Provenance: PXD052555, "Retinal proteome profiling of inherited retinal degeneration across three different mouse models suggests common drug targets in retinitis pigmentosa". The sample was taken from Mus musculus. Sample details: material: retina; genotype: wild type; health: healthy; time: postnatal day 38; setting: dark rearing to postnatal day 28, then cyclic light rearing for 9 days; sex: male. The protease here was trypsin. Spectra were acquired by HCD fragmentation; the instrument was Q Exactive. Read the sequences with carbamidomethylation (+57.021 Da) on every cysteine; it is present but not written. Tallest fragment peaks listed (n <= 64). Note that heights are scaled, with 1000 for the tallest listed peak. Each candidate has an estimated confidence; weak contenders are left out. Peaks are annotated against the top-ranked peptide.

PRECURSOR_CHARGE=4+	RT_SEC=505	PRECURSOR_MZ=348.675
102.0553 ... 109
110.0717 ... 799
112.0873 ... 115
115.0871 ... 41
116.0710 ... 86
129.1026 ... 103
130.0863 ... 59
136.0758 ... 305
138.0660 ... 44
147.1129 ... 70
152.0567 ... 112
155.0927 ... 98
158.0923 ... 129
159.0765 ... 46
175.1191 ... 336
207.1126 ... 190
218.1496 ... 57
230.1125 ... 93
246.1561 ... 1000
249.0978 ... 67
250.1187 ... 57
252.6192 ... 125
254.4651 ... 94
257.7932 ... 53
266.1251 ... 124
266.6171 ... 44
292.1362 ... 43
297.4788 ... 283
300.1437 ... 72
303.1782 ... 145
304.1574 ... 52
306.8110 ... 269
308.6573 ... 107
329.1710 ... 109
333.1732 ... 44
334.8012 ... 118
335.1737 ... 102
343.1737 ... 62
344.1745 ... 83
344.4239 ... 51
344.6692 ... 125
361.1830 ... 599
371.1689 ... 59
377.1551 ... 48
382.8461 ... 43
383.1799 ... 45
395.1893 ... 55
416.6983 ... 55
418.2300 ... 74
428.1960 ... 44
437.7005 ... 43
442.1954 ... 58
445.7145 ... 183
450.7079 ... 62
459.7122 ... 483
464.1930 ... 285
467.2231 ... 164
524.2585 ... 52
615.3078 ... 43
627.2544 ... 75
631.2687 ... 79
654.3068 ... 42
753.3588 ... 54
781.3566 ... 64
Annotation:
ion	m/z
y1 +R	175.1191
y2 +A	246.1561
y3 +D	361.1830
b2 +HQ	266.1251
b4^2+ +EH	266.6171
b5^2+ +R	344.6692
b5^3+	230.1125
b6^2+ +T	395.1893
b7^2+ +E	459.7122
b7^3+	306.8110
b9^3+ +ID	382.8461
y1-17	158.0923
y3-18	343.1737
b2-17	249.0978
b3-18	377.1551
b7-18^2+	450.7079
parent-18^4+	344.1745
EHRT internal	524.2585
E immonium	102.0553
H immonium	110.0717
R-17 immonium	112.0873
parent-18^4+ iso1	344.4239
b9^3+ iso1	383.1799
Interpretation: HQEHRTEIDAR
P(correct): 0.99
Formula: C56H90N22O20
Share of listed intensity explained: 55%
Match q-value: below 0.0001
From protein: Spectrin alpha chain, non-erythrocytic 1 (Sptan1, P16546)
Residues: 1381-1391
Order not fixed by the main ion series: H1-Q2, E3-H4